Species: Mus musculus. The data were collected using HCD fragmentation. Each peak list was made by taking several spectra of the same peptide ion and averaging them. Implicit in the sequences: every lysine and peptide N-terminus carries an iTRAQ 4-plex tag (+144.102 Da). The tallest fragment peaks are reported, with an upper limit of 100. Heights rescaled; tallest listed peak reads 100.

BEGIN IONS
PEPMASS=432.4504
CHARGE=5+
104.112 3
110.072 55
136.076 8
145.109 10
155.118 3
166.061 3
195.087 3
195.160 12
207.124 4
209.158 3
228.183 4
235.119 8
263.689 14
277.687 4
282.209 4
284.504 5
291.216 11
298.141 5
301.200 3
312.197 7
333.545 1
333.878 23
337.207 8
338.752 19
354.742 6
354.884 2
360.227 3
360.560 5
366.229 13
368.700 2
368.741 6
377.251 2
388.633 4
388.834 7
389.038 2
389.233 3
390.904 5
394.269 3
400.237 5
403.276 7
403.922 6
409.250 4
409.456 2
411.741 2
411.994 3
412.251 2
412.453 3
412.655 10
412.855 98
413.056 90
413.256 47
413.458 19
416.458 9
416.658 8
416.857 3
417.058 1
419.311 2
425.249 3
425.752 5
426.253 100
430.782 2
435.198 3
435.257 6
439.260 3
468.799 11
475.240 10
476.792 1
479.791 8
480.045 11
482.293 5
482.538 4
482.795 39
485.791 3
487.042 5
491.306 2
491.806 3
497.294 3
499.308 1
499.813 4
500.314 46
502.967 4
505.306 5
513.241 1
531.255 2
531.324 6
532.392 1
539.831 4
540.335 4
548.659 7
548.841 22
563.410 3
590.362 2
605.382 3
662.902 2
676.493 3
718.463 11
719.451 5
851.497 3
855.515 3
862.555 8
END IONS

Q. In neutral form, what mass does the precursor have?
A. The calculation (m/z − 1.00728) × 5 returns 2157.216 Da.

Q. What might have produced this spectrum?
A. {"KHS[Phospho]LDLPHGELKK": "secure, 99%"}

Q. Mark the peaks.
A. y1 at 291.216, y2 at 563.410, y2(2+) at 282.209, y3 at 676.493, y3(2+) at 338.752, y4(2+) at 403.276, y5 at 862.555, y6(2+) at 500.314, y6(3+) at 333.878, y7(2+) at 548.841, y7(3+) at 366.229, y8(2+) at 605.382, y8(3+) at 403.922, y9(2+) at 662.902, y10(2+) at 719.451, b1(2+) at 209.158, b2(2+) at 277.687, b5(2+) at 475.240, y4-18(2+) at 394.269, y6-18(2+) at 491.306, y6-17(2+) at 491.806, y7-18(2+) at 539.831, y7-17(2+) at 540.335, b3-98(2+) at 312.197, b4-98(2+) at 368.741, b5-98 at 851.497, b5-98(2+) at 426.253, b6-98(2+) at 482.795, b7-98(2+) at 531.324, p-98(5+) at 412.855, internal HG at 195.087, internal PH-28 at 207.124, internal PH at 235.119, internal LDLP at 439.260, immonium H at 110.072, cleaved tag at 145.109, p-98(5+) M+1 at 413.056, p-98(5+) M+2 at 413.256, p-98(5+) M+3 at 413.458